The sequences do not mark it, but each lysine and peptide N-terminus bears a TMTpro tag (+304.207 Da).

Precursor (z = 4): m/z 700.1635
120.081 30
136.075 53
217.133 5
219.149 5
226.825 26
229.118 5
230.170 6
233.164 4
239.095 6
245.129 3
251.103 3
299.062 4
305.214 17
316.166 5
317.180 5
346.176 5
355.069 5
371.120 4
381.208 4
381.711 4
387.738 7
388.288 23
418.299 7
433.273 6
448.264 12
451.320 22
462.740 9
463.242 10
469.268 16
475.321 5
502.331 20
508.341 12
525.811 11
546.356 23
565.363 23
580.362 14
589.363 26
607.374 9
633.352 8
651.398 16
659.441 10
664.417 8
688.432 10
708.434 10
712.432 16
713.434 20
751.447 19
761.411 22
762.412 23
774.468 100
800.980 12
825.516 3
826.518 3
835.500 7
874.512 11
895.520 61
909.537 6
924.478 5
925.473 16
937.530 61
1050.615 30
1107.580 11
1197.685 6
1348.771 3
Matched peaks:
mz,ion
451.320,y1 +K
580.362,y2 +E
651.398,y3 +A
895.520,y5 +PF
448.264,y5^2
664.417,y6^2 +K
751.447,y8^2 +SS
800.980,y9^2 +V
874.512,y10^2 +F
418.299,b1 +L
475.321,b2 +G
546.356,b3 +A
659.441,b4 +L
774.468,b5 +D
937.530,b6 +Y
1050.615,b7 +L
1197.685,b8 +F
909.537,a6
217.133,int. PF-CO
229.118,int. LD
245.129,int. PF
316.166,int. PFA
589.363,int. SSK-H2O
607.374,int. SSK
120.081,F immonium
136.075,Y immonium
305.214,cleaved tag
Suggested sequence: LGALDYLFVSSKPFAEK (firm)
Formula: C114[13C]21H212N22[15N]6O34; Monoisotopic mass: 2796.6247 Da; Bonds covered: 14 of 16; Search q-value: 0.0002; Measured neutral mass: 2796.625 Da
Probable co-eluting peptide: QAEQYISFLFGGK (3+), giving y2 508.341, y3 565.363, b3 633.352, y4 712.432, b4 761.411, y5 825.516, b5 924.478

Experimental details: Proteins were subjected to digestion with trypsin. The spectra were recorded on Orbitrap Fusion Lumos.